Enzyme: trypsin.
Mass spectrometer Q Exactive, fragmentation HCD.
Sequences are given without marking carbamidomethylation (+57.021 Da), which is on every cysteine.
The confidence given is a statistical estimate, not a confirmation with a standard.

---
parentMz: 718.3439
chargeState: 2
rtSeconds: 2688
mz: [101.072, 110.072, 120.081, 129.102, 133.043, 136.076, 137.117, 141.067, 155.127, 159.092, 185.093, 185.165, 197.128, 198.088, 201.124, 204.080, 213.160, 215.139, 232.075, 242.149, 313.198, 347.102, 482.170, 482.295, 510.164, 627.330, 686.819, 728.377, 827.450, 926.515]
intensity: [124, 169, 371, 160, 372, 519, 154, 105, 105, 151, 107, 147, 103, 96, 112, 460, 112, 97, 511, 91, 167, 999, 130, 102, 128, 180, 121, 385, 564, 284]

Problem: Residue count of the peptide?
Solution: It contains 13 residues.

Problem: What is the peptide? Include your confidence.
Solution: CADYVVTGAWSAK[Label:13C(6)15N(2)]
Estimated probability: 0.99
Other possibilities: none

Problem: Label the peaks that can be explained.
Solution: a1+ = 133.043, Y immonium = 136.076, y1-H2O+ = 137.117, y1+ = 155.127, W immonium = 159.092, internal-VT = 201.124, a2+ = 204.080, b2+ = 232.075, y3+ = 313.198, b3+ = 347.102, a4+ = 482.170, b4+ = 510.164, y6+ = 627.330, y7+ = 728.377, y8+ = 827.450, y9+ = 926.515

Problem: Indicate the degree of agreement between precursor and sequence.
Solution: A theoretical m/z of 718.3419 puts the error at +2.7 ppm.